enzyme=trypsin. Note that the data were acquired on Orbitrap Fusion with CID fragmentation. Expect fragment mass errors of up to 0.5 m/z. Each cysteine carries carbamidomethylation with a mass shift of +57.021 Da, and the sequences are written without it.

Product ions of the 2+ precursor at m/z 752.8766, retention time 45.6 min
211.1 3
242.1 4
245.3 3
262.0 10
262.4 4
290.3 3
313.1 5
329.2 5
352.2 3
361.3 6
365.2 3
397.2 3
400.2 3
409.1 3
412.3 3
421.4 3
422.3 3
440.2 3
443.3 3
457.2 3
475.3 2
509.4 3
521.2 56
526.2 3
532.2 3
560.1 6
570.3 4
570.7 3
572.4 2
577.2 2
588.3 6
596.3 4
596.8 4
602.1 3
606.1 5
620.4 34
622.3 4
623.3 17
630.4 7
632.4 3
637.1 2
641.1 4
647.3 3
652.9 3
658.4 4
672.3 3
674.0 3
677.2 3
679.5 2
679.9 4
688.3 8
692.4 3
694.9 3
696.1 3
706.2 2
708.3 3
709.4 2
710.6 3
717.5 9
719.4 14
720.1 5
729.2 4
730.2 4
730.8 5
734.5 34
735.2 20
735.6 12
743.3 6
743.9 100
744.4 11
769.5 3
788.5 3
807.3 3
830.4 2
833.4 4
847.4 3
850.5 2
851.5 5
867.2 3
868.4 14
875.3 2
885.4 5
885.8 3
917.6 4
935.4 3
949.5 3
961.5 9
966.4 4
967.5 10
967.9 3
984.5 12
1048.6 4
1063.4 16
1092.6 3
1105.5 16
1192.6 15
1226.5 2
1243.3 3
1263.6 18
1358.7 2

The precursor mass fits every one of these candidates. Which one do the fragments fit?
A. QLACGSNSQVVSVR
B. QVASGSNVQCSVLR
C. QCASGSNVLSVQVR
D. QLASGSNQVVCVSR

D, i.e. QLASGSNQVVCVSR. Matched b and y ions: 7 for A, 4 for B, 2 for C and 21 for D.

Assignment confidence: 0.99
Ion assignments: prec-H2O²⁺ 743.9; y4 521.2; y5 620.4; y12 1263.6; y12-H2O²⁺ 623.3; y10 1105.5; y11 1192.6; y6 719.4; b9-NH3 868.4; b10 984.5; b10-NH3 967.5; y2 262.0; y8 961.5; y3 361.3; b9 885.4; y9 1048.6; b7 658.4; y7 847.4; b4 400.2; b5 457.2; b5-NH3 440.2; y13-H2O 1358.7